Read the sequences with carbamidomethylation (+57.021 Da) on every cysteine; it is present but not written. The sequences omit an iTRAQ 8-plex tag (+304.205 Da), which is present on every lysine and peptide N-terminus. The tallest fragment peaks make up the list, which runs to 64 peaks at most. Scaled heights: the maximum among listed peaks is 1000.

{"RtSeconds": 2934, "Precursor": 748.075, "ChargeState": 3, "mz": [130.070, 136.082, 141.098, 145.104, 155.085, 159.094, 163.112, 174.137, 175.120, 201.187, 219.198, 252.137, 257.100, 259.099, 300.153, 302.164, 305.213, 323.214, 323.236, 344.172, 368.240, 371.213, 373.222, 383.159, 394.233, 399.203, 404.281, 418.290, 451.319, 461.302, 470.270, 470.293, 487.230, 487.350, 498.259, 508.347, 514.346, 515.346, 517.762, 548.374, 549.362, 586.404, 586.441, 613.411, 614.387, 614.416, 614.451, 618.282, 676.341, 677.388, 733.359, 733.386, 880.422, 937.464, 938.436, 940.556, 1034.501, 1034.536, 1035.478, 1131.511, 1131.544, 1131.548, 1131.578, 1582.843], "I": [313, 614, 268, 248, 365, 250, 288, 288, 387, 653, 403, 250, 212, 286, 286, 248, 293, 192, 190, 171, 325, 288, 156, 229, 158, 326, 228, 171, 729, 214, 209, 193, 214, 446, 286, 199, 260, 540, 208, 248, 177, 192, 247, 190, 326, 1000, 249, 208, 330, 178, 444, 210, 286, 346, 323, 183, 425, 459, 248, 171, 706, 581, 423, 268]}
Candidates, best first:
1) PLVPPGFVPPGFGGAMLER | 0.99
Molecular formula: C99[13C]7H164N25[15N]O25S; Monoisotopic mass: 2241.2287 Da; Intensity explained: 29%; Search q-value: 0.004; Order not fixed by the main ion series: P1-L2, P4-V8, G14-E18
Assignments:
175.120  y1
305.213  tag ion
399.203  PPGF internal
487.230  PGFGGA internal
487.350  a2
515.346  b2
517.762  y10^2
614.416  b3
676.341  y6
733.359  y7
880.422  y8
937.464  y9
1034.501  y10
1131.548  y11

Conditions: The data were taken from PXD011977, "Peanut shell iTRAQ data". The sample material stems from Arachis hypogaea. Recorded for this sample: run type: fraction series; material: shell; extract: high-pH reversed-phase peptide fraction; itraq channels: mixed treatment conditions. The protein sample was treated with trypsin for digestion. The data come from TripleTOF 5600.